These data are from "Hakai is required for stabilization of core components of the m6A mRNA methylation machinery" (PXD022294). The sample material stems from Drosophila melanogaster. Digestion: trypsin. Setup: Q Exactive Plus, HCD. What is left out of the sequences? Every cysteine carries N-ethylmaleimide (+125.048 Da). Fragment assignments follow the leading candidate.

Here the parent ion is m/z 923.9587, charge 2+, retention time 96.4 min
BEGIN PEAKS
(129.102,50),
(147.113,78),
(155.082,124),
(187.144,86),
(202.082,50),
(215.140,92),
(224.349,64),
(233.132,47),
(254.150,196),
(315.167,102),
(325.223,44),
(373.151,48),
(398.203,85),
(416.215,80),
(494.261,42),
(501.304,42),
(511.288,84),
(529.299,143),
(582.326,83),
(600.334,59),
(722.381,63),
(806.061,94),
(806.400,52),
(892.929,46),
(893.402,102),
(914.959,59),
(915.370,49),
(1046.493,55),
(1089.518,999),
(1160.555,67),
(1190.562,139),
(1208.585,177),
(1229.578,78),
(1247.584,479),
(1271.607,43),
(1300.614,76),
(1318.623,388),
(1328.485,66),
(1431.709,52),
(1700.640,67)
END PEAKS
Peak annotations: 893.402 = y8 | 1089.518 = y10 | 1190.562 = y11 | 1247.584 = y12 | 1318.623 = y13 | 1431.709 = y14 | 215.140 = b2 | 416.215 = b4 | 529.299 = b5 | 600.334 = b6 | 1229.578 = y12-H2O | 1300.614 = y13-H2O | 398.203 = b4-H2O | 511.288 = b5-H2O | 582.326 = b6-H2O | 187.144 = a2 | 501.304 = a5 | 914.959 = parent-H2O++ | 202.082 = SN internal | 315.167 = ISN internal
Proposed sequence: TISNLAGTPVTNTEEGSR - 0.90
Theoretical neutral mass: 1845.9068 Da | Intensity explained: 69% | Bond coverage: 7 of 17 | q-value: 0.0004 | Organism: Drosophila melanogaster | Measured neutral mass: 1845.903 Da | Stretches of unproven order: T1-I2, S3-N4, P9-V10, T11-R18